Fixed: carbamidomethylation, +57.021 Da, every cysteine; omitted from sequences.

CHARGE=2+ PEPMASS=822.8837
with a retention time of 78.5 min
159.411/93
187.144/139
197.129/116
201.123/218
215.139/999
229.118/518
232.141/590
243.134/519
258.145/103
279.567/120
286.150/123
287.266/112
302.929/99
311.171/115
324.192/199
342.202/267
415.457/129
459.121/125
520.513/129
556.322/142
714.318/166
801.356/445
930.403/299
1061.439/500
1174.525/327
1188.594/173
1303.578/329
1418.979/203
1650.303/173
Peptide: EIVELMESFYGDGR (confidence 99%)
Mass error: +1.7 ppm
Explained intensity: 72%
Backbone bonds with an ion: 8 of 13
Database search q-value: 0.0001
Protein match: GPI ethanolamine phosphate transferase 1 (MMYC01_200094, A0A150ASS2)
Protein positions: 258-271
Taxon: Madurella mycetomatis
Peak identities: 201.123 [int VE-28], 215.139 [a(2)], 229.118 [int VE], 232.141 [y(2)], 243.134 [b(2)], 324.192 [b(3)-18], 342.202 [b(3)], 714.318 [y(6)], 801.356 [y(7)], 930.403 [y(8)], 1061.439 [y(9)], 1174.525 [y(10)], 1303.578 [y(11)]

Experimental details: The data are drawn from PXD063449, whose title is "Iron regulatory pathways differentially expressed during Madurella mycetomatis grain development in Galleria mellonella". The origin of the sample is Madurella mycetomatis. Conditions of this sample: strain: MM55; material: mycelia; treatment: iron limitation; time: 7 days; medium: iron-deplete yeast nitrogen base with glucose and glutamine, pH 6.5; extract: SDS lysate, FASP tryptic digest. The sample was digested using trypsin. These are HCD spectra acquired on Q Exactive.